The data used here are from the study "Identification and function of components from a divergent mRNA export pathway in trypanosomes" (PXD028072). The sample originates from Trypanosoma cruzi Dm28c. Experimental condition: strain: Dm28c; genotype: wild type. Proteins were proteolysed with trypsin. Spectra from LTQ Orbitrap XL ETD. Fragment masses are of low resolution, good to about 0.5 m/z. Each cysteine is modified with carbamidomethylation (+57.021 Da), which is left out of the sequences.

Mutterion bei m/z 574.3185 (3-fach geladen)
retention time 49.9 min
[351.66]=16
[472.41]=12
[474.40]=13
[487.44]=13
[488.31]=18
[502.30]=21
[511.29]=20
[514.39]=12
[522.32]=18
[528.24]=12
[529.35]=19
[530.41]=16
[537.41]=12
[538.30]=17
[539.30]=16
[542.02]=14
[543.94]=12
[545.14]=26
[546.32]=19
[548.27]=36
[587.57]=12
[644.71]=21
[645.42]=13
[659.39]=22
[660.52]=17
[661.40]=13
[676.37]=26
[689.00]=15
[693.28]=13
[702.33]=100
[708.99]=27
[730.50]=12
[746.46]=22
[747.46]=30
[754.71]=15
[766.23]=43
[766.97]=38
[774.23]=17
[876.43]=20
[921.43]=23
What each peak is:
| m/z | ion |
|---|---|
| 548.27 | y4 |
| 676.37 | y5 |
| 747.46 | y6 |
| 876.43 | y7 |
| 474.40 | y8++ |
| 587.57 | b11++ |
| 514.39 | b10-H2O++ |
Assignment: LKYALNAAEAQM[Oxidation]ILR [very likely, 90%]
Mods: oxidation on M12 | Elemental formula: C76H129N21O22S | Monoisotopic mass: 1719.9342 Da | Precursor mass error: -0.3 ppm | Explained intensity: 18% | Species: Trypanosoma cruzi | Neutral mass: 1719.934 Da | Stretches of unproven order: L1-A7, M12-R15